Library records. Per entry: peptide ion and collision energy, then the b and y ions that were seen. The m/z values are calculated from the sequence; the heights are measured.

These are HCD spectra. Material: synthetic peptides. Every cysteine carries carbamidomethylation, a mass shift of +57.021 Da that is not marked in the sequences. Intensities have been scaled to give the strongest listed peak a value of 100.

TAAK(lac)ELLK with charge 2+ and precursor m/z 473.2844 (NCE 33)
147.113 26 y1
173.092 46 b2
244.129 6 b3
260.197 16 y2
351.723 2 y5++
373.281 15 y3
387.242 7 y6++
422.761 3 y7++
444.245 4 b4
502.324 20 y4
573.288 2 b5
686.372 1 b6
702.440 32 y5
773.477 100 y6
844.514 26 y7

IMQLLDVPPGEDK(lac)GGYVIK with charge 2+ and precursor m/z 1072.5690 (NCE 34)
147.113 25 y1
245.132 40 b2
260.197 16 y2
373.190 75 b3
486.274 18 b4
836.488 13 y7
951.515 15 y8
1234.631 16 y11
1331.684 100 y12

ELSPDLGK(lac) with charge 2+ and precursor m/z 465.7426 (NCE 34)
243.134 27 b2
276.155 24 y2
301.163 13 y5++
330.166 7 b3
389.239 29 y3
427.219 15 b4
504.266 30 y4
542.246 17 b5
601.319 82 y5
688.351 100 y6

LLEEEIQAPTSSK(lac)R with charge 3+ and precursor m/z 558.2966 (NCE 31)
175.119 100 y1
227.175 26 b2
275.153 16 y4++
325.677 1 y5++
356.218 3 b3
374.203 94 y6++
375.235 15 y2
409.722 7 y7++
462.267 12 y3
473.751 6 y8++
485.261 21 b4
549.299 54 y4
594.815 2 y10++
614.303 38 b5
650.347 29 y5
659.336 12 y11++
727.387 25 b6
747.400 97 y6
780.399 2 y13++
818.437 33 y7
855.446 11 b7
946.495 6 y8
1059.579 1 y9